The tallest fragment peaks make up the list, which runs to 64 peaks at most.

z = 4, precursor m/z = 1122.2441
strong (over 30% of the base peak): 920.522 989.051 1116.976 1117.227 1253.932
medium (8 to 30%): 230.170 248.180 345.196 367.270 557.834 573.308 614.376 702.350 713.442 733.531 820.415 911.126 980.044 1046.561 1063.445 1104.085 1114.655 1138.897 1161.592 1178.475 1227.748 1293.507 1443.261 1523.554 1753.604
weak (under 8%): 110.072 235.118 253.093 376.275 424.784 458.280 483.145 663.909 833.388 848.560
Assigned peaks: 376.275 y(1); 733.531 y(2); 367.270 y(2)++; 848.560 y(3); 424.784 y(3)++; 1114.655 y(5); 557.834 y(5)++; 1227.748 y(6); 614.376 y(6)++; 663.909 y(7)++; 713.442 y(8)++; 920.522 y(12)++; 989.051 y(13)++; 1046.561 y(14)++; 1104.085 y(15)++; 1161.592 y(16)++; 820.415 y(17)+++; 345.196 b(1); 458.280 b(2); 573.308 b(3); 702.350 b(4); 833.388 b(5); 1063.445 b(7); 1178.475 b(8); 1293.507 b(9); 1523.554 b(11); 1753.604 b(13); 1138.897 b(18)++; 1253.932 b(20)++; 980.044 y(13)-H2O++; 1117.227 precursor-NH3++++; 235.118 int HP; 253.093 int DH; 483.145 int DHDD; 110.072 immonium H; 230.170 whole tag
Best candidate: (+229.16)-DLDEMDDDDDDDDVGDHDDDHPGMEVVLHEDK(+229.16)K(+229.16) selected as M+3
Probability: 0.99
Modifications: a TMT 6/10/11-plex tag on the N-terminus, a TMT 6/10/11-plex tag on K32 and a TMT 6/10/11-plex tag on K33
Chemical formula: C175[13C]12H283N44[15N]3O76S2
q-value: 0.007
From protein: 116 kDa U5 small nuclear ribonucleoprotein component (EFTUD2, Q15029)
Neutral mass: 4484.947 Da (M+3 peak)
Order taken from the database: V14-D16, P22-E25, H29-E30

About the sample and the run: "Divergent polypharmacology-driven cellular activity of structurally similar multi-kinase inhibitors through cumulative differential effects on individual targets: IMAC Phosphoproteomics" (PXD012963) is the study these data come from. The biological material was derived from Homo sapiens. The study compares two structurally related multi-kinase inhibitors, foretinib and cabozantinib, in lung cancer cells to explain their different anticancer activity. This dataset holds IMAC phosphoproteomics of H1155 cells treated with either drug or DMSO in duplicate, with all six samples combined in one TMT 6-plex pool and split into fractions. Conditions of this sample: strain: NCI-H1155; material: cells; health: lung cancer cell line; dose: 1 µM; time: 3 h; extract: IMAC phosphopeptide enrichment; tmt channels: DMSO vehicle, foretinib, cabozantinib (duplicates each). Protease used: trypsin. The instrument was Q Exactive.